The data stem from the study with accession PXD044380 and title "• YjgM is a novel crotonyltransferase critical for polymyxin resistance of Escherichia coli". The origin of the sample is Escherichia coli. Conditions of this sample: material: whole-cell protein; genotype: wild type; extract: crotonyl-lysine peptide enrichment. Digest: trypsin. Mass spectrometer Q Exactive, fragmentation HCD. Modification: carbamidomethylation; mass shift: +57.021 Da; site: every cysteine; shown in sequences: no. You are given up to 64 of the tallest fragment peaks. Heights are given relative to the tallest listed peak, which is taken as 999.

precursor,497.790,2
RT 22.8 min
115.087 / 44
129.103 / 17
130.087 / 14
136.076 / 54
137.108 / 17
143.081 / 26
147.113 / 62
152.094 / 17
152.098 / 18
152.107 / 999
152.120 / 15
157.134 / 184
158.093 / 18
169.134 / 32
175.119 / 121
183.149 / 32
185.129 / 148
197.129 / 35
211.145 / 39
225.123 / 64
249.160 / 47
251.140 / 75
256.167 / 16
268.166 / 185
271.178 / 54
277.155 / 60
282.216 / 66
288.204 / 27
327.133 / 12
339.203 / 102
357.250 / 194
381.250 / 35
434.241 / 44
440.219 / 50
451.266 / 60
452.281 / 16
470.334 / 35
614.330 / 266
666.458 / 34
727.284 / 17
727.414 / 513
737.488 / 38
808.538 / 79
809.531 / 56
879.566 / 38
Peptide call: AK(+68.03)LYYLR
ID confidence: 0.99
Alternative assignments: none close
Modifications: crotonylation on K2
Formula: C49H75N11O11
Intensity explained: 37%
Cleavages seen: 5 of 6
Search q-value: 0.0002
Residues whose order the peaks leave open: A1-K2
Fragment ions: y1 at 175.119; y2 at 288.204; y3 at 451.266; y4 at 614.330; y5 at 727.414; b2 at 268.166; b3 at 381.250; y1-17 at 158.093; y2-17 at 271.178; y3-17 at 434.241; b2-17 at 251.140; int(LYY) at 440.219; immonium Y at 136.076